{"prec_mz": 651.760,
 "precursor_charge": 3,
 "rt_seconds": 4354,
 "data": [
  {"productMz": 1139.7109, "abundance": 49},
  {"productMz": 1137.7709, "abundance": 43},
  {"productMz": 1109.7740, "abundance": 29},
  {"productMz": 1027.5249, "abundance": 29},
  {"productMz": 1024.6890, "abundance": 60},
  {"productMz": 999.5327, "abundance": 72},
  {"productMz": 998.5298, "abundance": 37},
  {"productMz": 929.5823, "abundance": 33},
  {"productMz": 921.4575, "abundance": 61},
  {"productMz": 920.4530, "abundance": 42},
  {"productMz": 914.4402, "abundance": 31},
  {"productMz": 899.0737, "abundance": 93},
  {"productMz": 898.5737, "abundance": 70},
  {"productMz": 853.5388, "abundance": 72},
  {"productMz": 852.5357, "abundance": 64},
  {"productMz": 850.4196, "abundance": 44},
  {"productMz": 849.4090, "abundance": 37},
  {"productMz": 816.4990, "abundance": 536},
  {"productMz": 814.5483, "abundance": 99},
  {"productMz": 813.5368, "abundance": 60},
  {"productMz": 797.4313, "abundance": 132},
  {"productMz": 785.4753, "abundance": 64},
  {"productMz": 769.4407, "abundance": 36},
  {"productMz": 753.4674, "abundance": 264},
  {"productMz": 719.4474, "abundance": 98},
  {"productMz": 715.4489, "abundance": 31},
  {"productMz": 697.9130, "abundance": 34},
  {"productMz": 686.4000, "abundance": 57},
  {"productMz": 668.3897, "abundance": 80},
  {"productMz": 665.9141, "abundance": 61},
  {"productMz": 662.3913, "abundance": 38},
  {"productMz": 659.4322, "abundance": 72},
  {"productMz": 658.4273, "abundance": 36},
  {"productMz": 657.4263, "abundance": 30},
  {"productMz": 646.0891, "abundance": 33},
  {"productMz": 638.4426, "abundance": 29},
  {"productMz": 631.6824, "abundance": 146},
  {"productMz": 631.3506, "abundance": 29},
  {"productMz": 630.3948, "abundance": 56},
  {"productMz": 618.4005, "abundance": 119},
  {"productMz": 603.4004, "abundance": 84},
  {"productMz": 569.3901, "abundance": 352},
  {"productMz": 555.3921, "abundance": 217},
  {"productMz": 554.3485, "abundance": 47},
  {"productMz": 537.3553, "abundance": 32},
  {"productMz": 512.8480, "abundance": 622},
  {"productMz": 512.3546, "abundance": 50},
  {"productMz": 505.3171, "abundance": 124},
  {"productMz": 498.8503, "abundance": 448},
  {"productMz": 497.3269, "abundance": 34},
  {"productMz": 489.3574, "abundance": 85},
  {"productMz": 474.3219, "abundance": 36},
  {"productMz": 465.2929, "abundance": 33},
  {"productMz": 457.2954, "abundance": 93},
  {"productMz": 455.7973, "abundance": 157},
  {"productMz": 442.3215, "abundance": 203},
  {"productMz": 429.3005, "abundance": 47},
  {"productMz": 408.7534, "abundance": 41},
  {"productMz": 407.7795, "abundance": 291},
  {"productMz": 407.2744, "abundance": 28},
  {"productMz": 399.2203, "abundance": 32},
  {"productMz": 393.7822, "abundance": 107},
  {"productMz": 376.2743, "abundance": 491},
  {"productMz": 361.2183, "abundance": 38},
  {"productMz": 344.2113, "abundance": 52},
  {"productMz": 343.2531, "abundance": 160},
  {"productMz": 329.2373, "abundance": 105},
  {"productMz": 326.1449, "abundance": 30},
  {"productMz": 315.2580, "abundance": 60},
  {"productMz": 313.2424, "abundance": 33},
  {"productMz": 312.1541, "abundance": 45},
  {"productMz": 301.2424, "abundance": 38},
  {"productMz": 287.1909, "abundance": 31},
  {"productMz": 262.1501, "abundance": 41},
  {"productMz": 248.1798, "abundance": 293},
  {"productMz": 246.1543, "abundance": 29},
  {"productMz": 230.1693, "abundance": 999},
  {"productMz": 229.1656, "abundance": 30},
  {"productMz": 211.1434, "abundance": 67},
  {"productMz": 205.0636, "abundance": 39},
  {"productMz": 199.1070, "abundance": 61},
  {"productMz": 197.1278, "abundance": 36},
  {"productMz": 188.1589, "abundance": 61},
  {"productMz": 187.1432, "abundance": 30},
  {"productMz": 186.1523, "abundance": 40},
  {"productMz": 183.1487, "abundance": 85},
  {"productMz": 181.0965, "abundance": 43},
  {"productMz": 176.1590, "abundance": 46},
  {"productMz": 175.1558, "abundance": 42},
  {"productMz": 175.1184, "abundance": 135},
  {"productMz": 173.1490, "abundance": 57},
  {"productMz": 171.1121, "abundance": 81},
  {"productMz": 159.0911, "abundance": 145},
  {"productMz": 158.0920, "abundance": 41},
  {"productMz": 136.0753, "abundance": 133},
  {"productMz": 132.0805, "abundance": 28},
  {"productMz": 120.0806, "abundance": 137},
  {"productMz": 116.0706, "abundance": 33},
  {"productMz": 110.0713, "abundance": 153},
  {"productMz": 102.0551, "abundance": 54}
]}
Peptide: (tmt)-GGLK(tmt)PLIPTLEK(tmt)
Assignment confidence: 99%
Other contenders: none found
PTMs: a TMT 6/10/11-plex tag on the N-terminus, a TMT 6/10/11-plex tag on K4 and a TMT 6/10/11-plex tag on K12
Formula: C83[13C]12H164N17[15N]3O22
Calculated monoisotopic mass: 1952.2643 Da
Intensity explained: 43%
Protein's organism: Mus musculus
Observed mass: 1952.258 Da
Stretches of unproven order: P5-L6
Labelled peaks:
376.2743  y1
505.3171  y2
618.4005  y3
719.4474  y4
816.4990  y5
408.7534  y5^2
929.5823  y6
465.2929  y6^2
1139.7109  y8
537.3553  y10^3
287.1909  b1
344.2113  b2
457.2954  b3
814.5483  b4
407.7795  b4^2
1024.6890  b6
512.8480  b6^2
1137.7709  b7
569.3901  b7^2
659.4322  b9-18^2
429.3005  a3
1109.7740  a7
646.0891  prec-17^3
102.0551  E immonium
230.1693  tag ion

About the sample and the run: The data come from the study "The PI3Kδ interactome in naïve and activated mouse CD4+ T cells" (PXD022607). The biological source of the sample is Mus musculus. The sample: material: CD4+ T cell blasts; extract: streptavidin affinity purification; mixed: p110δ-AviTag vs control pull-down, unstimulated vs TCR-stimulated. Proteolytic enzyme: trypsin. Which instrument and fragmentation? Q Exactive Plus and HCD.